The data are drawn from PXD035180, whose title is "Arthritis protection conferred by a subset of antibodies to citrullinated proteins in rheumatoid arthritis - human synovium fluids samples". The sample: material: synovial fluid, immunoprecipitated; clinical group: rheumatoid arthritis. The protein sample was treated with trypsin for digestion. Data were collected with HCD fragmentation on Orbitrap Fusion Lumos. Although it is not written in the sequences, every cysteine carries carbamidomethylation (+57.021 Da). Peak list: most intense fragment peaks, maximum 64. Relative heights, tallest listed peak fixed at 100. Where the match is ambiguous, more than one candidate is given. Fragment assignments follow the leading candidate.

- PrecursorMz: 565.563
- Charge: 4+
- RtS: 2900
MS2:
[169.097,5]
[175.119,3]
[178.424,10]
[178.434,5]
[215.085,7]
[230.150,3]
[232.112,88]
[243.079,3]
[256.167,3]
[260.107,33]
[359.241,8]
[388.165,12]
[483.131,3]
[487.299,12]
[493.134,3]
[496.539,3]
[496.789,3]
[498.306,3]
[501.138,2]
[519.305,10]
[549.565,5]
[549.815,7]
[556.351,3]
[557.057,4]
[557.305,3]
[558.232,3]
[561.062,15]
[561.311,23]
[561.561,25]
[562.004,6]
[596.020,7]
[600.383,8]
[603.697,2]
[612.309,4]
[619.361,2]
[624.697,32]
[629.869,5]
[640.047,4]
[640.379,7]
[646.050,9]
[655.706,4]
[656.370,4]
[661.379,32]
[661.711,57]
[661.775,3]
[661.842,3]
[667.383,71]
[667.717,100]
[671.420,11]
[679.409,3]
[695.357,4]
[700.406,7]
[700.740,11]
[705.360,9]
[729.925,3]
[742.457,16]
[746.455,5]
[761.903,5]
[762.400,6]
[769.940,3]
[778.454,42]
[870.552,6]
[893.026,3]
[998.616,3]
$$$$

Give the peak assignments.
y1 +R (175.119) | y3 +AL (359.241) | y4 +Q (487.299) | y5 +I (600.383) | y6 +A (671.420) | y7 +A (742.457) | y8 +K (870.552) | y9 +Q (998.616) | y10++ +I (556.351) | y11++ +M[Oxidation] (629.869) | y13++ +SL (729.925) | y14++ +P (778.454) | y14+++ (519.305) | y15+++ +K (562.004) | y16++ +T (893.026) | y17+++ +S (624.697) | y18+++ +Q (667.383) | y19+++ +V (700.406) | b2 +CV (260.107) | b3 +Q (388.165) | y14-CH4SO++ (746.455) | y14-NH3++ (769.940) | b5-H2O (558.232) | a2 (232.112) | precursor-CH4SO++++ (549.565) | precursor-H2O++++ (561.062) | precursor-NH3++++ (561.311) | internal-TK (230.150) | internal-AAI (256.167) | precursor-CH4SO++++ isotope (549.815) | precursor-NH3++++ isotope (561.561) | y18+++ isotope (667.717) | y19+++ isotope (700.740)

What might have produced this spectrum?
CVQSTKPSLM[Oxidation]IQKAAIQALR
How sure: secure, 99%

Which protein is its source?
Apolipoprotein B-100 (APOB, P04114), residues 513 to 532.

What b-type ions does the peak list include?
b2 and b3.

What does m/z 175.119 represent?
m/z 175.119 is labelled y1, which refers to the last residue (R), charge 1+.